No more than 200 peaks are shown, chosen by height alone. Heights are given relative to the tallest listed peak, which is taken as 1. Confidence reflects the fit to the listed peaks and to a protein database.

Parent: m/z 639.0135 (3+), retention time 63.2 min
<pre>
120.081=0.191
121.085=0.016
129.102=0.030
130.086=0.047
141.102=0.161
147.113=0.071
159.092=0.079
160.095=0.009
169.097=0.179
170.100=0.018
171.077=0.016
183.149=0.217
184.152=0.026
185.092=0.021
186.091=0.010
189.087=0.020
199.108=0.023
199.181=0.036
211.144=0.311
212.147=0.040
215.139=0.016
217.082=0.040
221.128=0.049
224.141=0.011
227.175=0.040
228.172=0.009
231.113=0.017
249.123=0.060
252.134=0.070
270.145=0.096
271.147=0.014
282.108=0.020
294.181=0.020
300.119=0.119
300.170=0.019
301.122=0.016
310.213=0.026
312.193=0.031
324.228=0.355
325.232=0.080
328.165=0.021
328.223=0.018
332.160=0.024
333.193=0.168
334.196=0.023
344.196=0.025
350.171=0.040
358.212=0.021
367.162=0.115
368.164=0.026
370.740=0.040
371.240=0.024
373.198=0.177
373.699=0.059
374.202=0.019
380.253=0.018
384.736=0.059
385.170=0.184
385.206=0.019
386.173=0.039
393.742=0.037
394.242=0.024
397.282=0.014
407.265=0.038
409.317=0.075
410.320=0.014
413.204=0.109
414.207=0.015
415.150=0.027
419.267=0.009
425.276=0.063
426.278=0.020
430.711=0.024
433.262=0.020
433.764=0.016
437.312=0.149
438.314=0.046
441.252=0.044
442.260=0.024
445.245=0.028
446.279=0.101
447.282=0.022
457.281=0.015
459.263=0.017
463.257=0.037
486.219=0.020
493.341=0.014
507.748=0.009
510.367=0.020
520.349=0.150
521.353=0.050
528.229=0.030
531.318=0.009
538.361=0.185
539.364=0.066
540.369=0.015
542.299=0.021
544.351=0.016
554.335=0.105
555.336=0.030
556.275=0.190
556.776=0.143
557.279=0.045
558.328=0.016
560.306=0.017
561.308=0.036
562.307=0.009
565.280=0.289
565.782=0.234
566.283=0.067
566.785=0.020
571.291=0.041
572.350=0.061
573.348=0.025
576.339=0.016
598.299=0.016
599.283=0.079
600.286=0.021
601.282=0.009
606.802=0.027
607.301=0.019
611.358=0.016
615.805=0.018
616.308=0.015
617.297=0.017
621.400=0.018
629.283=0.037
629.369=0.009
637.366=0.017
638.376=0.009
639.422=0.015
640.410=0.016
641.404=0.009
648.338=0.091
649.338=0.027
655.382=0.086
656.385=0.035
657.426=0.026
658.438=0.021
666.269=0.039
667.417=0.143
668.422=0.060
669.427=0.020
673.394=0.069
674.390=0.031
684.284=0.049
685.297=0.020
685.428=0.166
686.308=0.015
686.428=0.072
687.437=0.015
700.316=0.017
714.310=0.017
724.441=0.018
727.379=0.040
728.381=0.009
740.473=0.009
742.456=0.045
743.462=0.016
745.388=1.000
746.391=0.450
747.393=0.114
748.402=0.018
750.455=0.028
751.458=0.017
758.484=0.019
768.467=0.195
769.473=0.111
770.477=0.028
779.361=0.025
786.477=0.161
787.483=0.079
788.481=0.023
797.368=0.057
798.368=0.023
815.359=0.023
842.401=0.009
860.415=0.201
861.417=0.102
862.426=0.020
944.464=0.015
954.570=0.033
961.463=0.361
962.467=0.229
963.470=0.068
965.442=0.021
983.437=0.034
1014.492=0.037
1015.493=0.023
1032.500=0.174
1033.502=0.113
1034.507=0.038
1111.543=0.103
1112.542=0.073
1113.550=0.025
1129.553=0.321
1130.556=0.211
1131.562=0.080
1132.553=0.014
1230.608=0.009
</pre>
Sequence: PLLITFTPATDPSDLWK, probability 0.99
Elemental formula: C91H139N19O26; Error: +2.5 ppm; Explained intensity: 83%; Neutral mass: 1914.019 Da; Stretches of unproven order: P1-L2
Identified fragments:
mz,ion
745.39,y(6)
746.39,y(6) M+1
961.46,y(8)
324.23,b(3)
1129.55,y(10)
211.14,b(2)
565.28,y(10)^2+
565.78,y(10)^2+ M+1
962.47,y(8) M+1
183.15,a(2)
1130.56,y(10) M+1
860.42,y(7)
768.47,b(7)-H2O
120.08,imm(F)
556.28,y(10)-H2O^2+
538.36,b(5)
385.17,internal PATD
169.10,internal PA
373.20,y(6)^2+
1032.50,y(9)
333.19,y(2)
685.43,b(6)
141.10,internal PA-CO
786.48,b(7)
520.35,b(5)-H2O
437.31,b(4)
667.42,b(6)-H2O
556.78,y(10)-H2O^2+ M+1
300.12,internal DPS
747.39,y(6) M+2
1033.50,y(9) M+1
769.47,b(7)-H2O M+1
413.20,internal PSDL
1111.54,y(10)-H2O
861.42,y(7) M+1
446.28,y(3)
270.15,internal TPA
648.34,y(5)
1131.56,y(10) M+2
325.23,b(3) M+1
159.09,imm(W)
787.48,b(7) M+1
599.28,internal PSDLW
409.32,a(4)
1112.54,y(10)-H2O M+1
686.43,b(6) M+1
147.11,y(1)
252.13,internal TPA-H2O
963.47,y(8) M+2
566.28,y(10)^2+ M+2
539.36,b(5) M+1
249.12,internal TF
668.42,b(6)-H2O M+1
373.70,y(6)^2+ M+1
521.35,b(5)-H2O M+1
221.13,internal TF-CO
130.09,y(1)-NH3
438.31,b(4) M+1
557.28,y(10)-H2O^2+ M+2
227.18,internal LL
727.38,y(6)-H2O
212.15,b(2) M+1
217.08,internal TD
350.17,internal TFT
386.17,internal PATD M+1
1034.51,y(9) M+2
1014.49,y(9)-H2O
463.26,internal ITFT
561.31,y(4)
199.18,internal LL-CO
954.57,b(9)
129.10,y(1)-H2O
770.48,b(7)-H2O M+2
606.80,y(11)-H2O^2+
649.34,y(5) M+1
310.21,internal LIT-H2O
184.15,a(2) M+1
1113.55,y(10)-H2O M+2
332.16,internal TFT-H2O
430.71,y(7)^2+
1015.49,y(9)-H2O M+1
788.48,b(7) M+2
199.11,internal TP
334.20,y(2) M+1
447.28,y(3) M+1
600.29,internal PSDLW M+1
185.09,internal PS
189.09,internal TD-CO
669.43,b(6)-H2O M+2
862.43,y(7) M+2
282.11,internal DPS-H2O
566.79,y(10)^2+ M+3
510.37,a(5)
758.48,a(7)
374.20,y(6)^2+ M+2
607.30,y(11)-H2O^2+ M+1
300.17,internal LW
615.81,y(11)^2+
748.40,y(6) M+3
170.10,internal PA M+1
328.22,internal LIT
231.11,internal TF-H2O
215.14,internal IT
301.12,internal DPS M+1
121.09,imm(F) M+1
616.31,y(11)^2+ M+1
687.44,b(6) M+2
414.21,internal PSDL M+1
540.37,b(5) M+2
410.32,a(4) M+1
271.15,internal TPA M+1
728.38,y(6)-H2O M+1
562.31,y(4) M+1
507.75,y(9)-H2O^2+
1230.61,y(11)
842.40,y(7)-H2O
160.10,imm(W) M+1

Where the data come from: Biological source: Homo sapiens. Enzyme: trypsin. Peptide fragmentation: HCD.